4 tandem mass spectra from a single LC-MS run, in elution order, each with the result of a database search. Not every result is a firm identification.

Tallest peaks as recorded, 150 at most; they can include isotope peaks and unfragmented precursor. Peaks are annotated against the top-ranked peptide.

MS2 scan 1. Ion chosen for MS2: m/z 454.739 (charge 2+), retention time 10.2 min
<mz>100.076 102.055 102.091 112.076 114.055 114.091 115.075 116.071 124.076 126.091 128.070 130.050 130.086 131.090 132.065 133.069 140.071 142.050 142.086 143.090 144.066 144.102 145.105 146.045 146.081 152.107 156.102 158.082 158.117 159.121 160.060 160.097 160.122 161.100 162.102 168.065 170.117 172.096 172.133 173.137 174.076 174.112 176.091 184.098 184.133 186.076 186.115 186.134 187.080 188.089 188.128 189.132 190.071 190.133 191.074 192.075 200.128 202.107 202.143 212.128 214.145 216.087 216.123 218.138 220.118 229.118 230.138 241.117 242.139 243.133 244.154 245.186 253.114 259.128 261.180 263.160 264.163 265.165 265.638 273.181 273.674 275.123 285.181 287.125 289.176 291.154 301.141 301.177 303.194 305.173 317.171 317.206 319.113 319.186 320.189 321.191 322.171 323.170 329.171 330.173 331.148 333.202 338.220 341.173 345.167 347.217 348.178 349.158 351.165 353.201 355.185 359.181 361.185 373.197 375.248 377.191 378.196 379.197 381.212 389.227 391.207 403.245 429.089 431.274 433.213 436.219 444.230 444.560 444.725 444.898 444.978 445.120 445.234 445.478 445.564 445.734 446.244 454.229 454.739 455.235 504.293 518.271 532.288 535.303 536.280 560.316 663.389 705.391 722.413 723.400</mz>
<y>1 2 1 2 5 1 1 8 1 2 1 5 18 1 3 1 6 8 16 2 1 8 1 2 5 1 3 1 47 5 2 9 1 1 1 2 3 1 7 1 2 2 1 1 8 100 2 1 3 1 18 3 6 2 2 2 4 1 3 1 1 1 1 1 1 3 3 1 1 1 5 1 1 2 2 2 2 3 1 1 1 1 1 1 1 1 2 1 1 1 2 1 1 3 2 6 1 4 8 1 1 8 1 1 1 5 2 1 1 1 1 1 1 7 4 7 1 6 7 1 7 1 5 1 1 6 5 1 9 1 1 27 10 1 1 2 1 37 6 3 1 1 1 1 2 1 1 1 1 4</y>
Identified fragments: nothing assigned
Suggested sequence: unassigned

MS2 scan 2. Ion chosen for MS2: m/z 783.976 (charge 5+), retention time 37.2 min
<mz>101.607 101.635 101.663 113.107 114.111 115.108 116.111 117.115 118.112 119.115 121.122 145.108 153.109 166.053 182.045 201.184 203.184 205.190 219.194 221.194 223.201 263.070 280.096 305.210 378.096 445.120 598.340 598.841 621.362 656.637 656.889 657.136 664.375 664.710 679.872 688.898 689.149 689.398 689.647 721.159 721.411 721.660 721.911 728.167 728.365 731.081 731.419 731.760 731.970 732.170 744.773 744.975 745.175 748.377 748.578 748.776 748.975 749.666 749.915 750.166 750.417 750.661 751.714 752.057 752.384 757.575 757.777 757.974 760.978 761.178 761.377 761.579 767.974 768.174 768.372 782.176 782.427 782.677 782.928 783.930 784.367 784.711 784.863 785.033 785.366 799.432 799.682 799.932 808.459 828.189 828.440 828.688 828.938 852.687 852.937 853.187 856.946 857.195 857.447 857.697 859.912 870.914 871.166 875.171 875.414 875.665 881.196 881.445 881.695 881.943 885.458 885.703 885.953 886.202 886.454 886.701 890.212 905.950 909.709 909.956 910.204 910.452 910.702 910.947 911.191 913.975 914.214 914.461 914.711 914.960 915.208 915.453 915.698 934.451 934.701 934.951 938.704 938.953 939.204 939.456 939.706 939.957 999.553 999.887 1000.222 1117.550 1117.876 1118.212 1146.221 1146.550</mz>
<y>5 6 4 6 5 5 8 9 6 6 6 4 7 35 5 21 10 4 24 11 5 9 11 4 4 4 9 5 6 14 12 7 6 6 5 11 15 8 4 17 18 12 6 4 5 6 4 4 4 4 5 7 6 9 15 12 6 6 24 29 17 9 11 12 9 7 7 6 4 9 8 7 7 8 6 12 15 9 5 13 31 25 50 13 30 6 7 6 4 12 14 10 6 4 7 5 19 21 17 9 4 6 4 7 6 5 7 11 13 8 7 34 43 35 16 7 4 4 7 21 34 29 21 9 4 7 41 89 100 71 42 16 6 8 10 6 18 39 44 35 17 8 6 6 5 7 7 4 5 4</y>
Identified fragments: nothing assigned
Suggested sequence: no confident match

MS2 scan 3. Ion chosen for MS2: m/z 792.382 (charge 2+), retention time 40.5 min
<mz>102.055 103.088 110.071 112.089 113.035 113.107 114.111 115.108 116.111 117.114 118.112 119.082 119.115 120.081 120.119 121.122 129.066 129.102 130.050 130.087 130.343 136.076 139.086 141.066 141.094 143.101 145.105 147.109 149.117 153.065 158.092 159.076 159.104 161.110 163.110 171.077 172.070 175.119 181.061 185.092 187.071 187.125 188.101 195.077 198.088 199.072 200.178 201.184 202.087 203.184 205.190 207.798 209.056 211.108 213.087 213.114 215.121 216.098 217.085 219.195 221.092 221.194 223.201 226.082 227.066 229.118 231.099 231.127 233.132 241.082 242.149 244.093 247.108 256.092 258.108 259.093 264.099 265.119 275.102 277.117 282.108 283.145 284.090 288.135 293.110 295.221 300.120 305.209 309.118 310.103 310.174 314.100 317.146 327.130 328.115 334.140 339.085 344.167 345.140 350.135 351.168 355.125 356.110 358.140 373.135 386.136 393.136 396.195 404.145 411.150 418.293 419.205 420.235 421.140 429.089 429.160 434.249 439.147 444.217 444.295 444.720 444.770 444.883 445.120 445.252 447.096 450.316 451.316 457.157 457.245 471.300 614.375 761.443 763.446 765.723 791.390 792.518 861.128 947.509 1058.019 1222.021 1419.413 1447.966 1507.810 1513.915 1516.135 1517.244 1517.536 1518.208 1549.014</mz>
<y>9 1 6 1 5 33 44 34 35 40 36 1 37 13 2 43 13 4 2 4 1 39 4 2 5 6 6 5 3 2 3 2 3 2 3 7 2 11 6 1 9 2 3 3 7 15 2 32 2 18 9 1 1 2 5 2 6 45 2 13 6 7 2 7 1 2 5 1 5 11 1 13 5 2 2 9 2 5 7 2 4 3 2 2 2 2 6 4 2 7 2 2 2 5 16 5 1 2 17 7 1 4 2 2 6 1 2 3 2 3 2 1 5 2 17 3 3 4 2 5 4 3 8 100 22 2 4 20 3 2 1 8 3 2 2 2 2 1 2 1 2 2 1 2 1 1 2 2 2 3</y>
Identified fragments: nothing assigned
Suggested sequence: unidentified

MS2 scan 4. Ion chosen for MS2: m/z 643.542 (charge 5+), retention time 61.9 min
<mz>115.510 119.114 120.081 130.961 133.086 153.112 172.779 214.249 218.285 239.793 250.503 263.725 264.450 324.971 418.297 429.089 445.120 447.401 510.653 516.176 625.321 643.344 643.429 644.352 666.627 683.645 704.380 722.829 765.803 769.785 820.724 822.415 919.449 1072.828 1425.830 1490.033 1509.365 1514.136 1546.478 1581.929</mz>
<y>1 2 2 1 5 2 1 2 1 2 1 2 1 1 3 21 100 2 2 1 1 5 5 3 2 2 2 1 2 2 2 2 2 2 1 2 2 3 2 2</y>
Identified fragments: nothing assigned
Suggested sequence: unknown

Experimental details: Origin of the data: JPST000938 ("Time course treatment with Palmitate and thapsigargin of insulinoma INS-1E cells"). The sample originates from Rattus rattus. Recorded for this sample: material: INS-1E insulinoma cells; strain: INS-1E. Protein cleavage by trypsin. Instrument = LTQ Orbitrap Velos; fragmentation = HCD.